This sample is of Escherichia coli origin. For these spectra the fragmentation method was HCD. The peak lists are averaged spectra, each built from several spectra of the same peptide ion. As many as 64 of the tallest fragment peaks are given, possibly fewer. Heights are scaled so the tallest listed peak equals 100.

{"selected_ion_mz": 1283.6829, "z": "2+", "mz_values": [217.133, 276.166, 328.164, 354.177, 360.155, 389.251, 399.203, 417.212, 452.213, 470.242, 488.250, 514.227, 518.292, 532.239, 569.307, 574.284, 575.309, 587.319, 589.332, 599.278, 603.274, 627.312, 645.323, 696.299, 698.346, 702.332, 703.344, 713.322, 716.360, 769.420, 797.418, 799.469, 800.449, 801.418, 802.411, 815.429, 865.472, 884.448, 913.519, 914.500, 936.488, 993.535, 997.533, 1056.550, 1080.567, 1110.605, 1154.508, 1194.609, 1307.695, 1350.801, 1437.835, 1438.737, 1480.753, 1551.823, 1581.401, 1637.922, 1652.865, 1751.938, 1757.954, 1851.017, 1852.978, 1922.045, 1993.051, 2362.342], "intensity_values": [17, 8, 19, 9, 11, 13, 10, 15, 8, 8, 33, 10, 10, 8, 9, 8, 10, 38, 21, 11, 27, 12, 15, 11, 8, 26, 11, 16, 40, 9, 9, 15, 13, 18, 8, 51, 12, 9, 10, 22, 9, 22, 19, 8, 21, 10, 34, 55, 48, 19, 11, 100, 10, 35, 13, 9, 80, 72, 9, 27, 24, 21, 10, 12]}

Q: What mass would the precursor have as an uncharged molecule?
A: 2565.351 Da, where the mass equals 2 times (m/z − 1.00728).

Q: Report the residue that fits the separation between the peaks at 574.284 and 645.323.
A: The interval measures 71.039 and matches alanine (A), residue mass 71.037.

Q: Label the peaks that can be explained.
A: 276.166 y(2)+ +TR | 389.251 y(3)+ +I | 518.292 y(4)+ +E | 589.332 y(5)+ +A | 865.472 y(7)+ +YI | 993.535 y(9)+ +GA | 1080.567 y(10)+ +S | 1194.609 y(11)+ +N | 1307.695 y(12)+ +I | 1438.737 y(13)+ +M | 1551.823 y(14)+ +I | 1652.865 y(15)+ +T | 1751.938 y(16)+ +V | 1851.017 y(17)+ +V | 1922.045 y(18)+ +A | 1993.051 y(19)+ +A | 574.284 b(5)+ | 645.323 b(6)+ +A | 716.360 b(7)+ +A | 815.429 b(8)+ +V | 914.500 b(9)+ +V | 627.312 b(6)-H2O+ | 698.346 b(7)-H2O+ | 797.418 b(8)-H2O+ | 997.533 b(10)-H2O+ | 1110.605 b(11)-H2O+ | 360.155 internal DPF | 417.212 internal PFTA | 488.250 internal PFTAA | 587.319 internal PFTAAV

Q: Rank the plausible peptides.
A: IDPFTAAVVTIMINSGAYIAEITR [secure]

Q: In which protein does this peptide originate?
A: Glutamine transport system permease protein GlnP (glnP, P0AEQ6), residues 87 to 110.

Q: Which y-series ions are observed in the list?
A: y2, y3, y4, y5, y7, y9, y10, y11, y12, y13, y14, y15, y16, y17, y18 and y19.